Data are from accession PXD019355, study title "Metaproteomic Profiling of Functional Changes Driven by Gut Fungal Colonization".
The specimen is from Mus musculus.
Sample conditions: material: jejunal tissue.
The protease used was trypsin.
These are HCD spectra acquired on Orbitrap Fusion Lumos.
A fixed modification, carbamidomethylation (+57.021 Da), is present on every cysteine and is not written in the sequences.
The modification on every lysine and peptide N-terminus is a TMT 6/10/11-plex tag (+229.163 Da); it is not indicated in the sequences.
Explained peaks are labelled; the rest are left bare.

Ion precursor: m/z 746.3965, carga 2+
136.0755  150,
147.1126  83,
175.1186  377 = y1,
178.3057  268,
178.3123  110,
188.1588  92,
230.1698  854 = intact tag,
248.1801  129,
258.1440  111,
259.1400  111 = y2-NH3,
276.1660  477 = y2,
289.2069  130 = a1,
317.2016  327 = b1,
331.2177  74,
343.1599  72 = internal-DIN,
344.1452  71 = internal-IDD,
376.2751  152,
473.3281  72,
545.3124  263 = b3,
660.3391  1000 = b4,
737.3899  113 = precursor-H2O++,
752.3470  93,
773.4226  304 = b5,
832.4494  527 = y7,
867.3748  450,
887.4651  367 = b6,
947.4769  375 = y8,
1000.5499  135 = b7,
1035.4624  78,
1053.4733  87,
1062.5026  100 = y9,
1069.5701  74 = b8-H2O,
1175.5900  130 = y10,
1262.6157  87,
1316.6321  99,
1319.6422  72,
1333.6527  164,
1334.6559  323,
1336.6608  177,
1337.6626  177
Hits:
1) SIDDINLSETR (prob. 0.99)
Calculated mass: 1490.7779 Da | Matched intensity: 66% | Bonds covered: 9 of 10 | Source protein: Meprin A subunit beta (Mep1b, Q61847) | Position in protein: 417-427 | Taxon: Mus musculus | Peptide ends: one end was not made by the enzyme | Residues whose order the peaks leave open: S8-E9